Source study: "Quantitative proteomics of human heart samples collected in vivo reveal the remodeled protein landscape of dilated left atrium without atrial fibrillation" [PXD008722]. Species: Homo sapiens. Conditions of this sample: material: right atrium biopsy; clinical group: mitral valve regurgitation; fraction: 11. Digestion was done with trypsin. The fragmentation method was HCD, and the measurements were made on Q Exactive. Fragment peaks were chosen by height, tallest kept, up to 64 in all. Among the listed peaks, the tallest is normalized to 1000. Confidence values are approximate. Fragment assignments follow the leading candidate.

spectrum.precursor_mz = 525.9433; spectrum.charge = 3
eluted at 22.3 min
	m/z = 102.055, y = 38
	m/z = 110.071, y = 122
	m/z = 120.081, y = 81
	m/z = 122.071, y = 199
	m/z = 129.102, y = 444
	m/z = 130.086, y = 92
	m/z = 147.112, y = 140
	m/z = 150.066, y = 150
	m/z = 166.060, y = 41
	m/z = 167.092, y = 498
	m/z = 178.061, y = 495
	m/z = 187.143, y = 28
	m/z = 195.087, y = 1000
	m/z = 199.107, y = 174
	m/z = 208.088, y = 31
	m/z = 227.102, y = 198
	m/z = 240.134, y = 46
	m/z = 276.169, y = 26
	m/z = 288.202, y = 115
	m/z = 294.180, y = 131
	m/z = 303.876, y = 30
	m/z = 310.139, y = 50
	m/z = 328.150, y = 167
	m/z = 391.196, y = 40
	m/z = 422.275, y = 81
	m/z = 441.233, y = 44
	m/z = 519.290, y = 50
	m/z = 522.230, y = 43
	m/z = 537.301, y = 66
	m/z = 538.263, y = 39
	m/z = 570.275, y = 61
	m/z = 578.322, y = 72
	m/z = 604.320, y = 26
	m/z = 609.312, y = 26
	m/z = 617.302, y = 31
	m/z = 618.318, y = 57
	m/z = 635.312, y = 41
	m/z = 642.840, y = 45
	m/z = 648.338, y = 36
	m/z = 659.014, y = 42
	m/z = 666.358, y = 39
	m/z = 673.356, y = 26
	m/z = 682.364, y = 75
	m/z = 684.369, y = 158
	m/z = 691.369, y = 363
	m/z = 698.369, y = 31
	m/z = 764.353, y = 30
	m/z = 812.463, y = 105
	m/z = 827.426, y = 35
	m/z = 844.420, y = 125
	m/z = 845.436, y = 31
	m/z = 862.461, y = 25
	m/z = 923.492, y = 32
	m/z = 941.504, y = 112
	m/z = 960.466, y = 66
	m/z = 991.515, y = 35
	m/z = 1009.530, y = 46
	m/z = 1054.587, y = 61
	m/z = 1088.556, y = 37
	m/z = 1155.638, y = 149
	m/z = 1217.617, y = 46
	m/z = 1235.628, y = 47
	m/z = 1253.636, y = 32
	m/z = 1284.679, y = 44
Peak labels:
- imm E, 102.055
- imm H, 110.071
- imm F, 120.081
- y1-H2O, 129.102
- y1-NH3, 130.086
- y1, 147.112
- a2, 167.092
- b2, 195.087
- internal PE-CO, 199.107
- internal PE, 227.102
- y2-H2O, 276.169
- y2, 294.180
- internal PET-H2O, 310.139
- internal PET, 328.150
- internal KFD, 391.196
- y3, 422.275
- internal PETL, 441.233
- y4-H2O, 519.290
- b5, 522.230
- y4, 537.301
- internal FDKF, 538.263
- internal PETLE, 570.275
- y9++, 578.322
- b6-H2O, 617.302
- b6, 635.312
- y10++, 642.840
- y5-H2O, 666.358
- y11-H2O++, 682.364
- y5, 684.369
- y11++, 691.369
- internal PETLEK, 698.369
- b7, 764.353
- y6, 812.463
- y7-H2O, 923.492
- y7, 941.504
- y8, 1054.587
- y9, 1155.638
- y10, 1284.679
Likeliest peptide: GHPETLEKFDKFK (very high)
Monoisotopic mass: 1574.8093 Da | Order not fixed by the main ion series: G1-H2